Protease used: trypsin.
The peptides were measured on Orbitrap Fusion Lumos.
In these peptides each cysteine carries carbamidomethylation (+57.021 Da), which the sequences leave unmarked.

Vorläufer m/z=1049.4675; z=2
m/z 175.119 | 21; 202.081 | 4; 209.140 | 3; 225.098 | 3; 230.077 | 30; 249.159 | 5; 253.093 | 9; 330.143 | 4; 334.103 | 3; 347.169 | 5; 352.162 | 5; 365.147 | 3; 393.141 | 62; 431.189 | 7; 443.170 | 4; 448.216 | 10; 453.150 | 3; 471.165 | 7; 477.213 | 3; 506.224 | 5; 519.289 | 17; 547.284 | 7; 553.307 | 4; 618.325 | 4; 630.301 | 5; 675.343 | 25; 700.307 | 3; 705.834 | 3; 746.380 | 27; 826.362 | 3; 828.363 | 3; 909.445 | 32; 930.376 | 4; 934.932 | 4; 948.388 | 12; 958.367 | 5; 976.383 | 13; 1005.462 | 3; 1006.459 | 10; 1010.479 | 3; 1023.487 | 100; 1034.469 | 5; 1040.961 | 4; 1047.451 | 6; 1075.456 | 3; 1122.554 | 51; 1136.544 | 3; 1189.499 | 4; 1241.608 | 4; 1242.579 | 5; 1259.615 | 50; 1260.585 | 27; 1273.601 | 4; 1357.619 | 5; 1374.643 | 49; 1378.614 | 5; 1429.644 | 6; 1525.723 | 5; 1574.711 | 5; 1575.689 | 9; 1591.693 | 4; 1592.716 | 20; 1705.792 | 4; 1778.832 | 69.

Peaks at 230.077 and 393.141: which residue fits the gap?
A residue mass of 163.063, that of tyrosine (Y), matches the observed gap of 163.064.

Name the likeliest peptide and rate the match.
NDYIW[Dioxidation]DHVNYAGAVTGDR
Estimated confidence: 90%

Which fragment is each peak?
y1 at 175.12, a2 at 202.08, internal-DH-CO at 225.10, b2 at 230.08, internal-DH at 253.09, y3-NH3 at 330.14, internal-W[Dioxidation]D at 334.10, y3 at 347.17, internal-DHV at 352.16, a3 at 365.15, b3 at 393.14, y4-NH3 at 431.19, y4 at 448.22, internal-W[Dioxidation]DH at 471.17, b4 at 506.22, y5 at 547.28, y6 at 618.33, y7 at 675.34, y8 at 746.38, y9 at 909.45, y16^2 at 934.93, a7 at 948.39, b7-H2O at 958.37, b7 at 976.38, y10-NH3 at 1006.46, y10 at 1023.49, precursor-NH3^2 at 1040.96, a8 at 1047.45, b8 at 1075.46, y11 at 1122.55, b9 at 1189.50, y12-H2O at 1241.61, y12-NH3 at 1242.58, y12 at 1259.62, y13-NH3 at 1357.62, y13 at 1374.64, y14-H2O at 1574.71, y14-NH3 at 1575.69, y14 at 1592.72, y15 at 1705.79

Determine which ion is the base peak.
The identity of the m/z 1023.487 peak is y10: the last 10 residues (NYAGAVTGDR), charge 1+.